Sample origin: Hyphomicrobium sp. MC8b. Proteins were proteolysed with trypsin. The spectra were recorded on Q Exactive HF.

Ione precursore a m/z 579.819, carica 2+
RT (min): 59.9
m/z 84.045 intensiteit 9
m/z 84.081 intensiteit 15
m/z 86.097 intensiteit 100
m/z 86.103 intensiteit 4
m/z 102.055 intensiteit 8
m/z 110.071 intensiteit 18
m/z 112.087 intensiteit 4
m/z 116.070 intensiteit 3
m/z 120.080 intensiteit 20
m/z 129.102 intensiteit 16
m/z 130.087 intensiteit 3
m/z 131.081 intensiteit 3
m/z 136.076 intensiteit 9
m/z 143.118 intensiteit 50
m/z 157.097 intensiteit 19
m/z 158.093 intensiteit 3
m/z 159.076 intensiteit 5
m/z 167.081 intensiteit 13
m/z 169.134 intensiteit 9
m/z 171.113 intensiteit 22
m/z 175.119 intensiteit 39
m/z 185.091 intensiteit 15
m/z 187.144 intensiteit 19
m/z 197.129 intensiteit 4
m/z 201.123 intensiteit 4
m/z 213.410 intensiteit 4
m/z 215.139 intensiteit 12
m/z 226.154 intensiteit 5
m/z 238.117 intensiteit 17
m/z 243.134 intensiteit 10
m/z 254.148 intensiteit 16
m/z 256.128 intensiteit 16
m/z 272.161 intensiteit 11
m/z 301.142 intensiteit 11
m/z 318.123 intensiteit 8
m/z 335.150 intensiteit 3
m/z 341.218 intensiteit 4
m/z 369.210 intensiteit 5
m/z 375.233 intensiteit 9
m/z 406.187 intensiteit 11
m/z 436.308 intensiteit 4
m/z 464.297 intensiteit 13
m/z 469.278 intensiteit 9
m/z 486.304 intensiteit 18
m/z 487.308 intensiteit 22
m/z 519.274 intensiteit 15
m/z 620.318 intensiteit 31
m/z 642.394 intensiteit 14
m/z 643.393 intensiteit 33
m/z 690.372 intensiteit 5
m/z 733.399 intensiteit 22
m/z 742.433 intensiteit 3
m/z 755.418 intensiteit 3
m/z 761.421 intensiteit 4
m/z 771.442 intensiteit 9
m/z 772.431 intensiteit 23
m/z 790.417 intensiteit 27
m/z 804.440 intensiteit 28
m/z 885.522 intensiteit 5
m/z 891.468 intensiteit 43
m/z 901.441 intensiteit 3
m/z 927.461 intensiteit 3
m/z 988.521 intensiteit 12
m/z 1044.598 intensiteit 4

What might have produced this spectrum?
GLPSALTLAC(cam)R - confident

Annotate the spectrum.
y1 (175.119) | y2 (335.150) | y3 (406.187) | y4 (519.274) | y5 (620.318) | y6 (733.399) | y7 (804.440) | y8 (891.468) | y9 (988.521) | b2 (171.113) | y1-17 (158.093) | y2-17 (318.123) | a2 (143.118) | SA-28 internal (131.081) | PS-28 internal (157.097) | SA internal (159.076) | PS-18 internal (167.081) | PS internal (185.091) | LT-28 internal (187.144) | LT-18 internal (197.129) | LT internal (215.139) | PSA-18 internal (238.117) | SAL-18 internal (254.148) | PSA internal (256.128) | SAL internal (272.161) | LPSA internal (369.210) | imm L/I (86.097) | imm R-17 (112.087)

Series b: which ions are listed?
b2.

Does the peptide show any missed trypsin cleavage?
None present.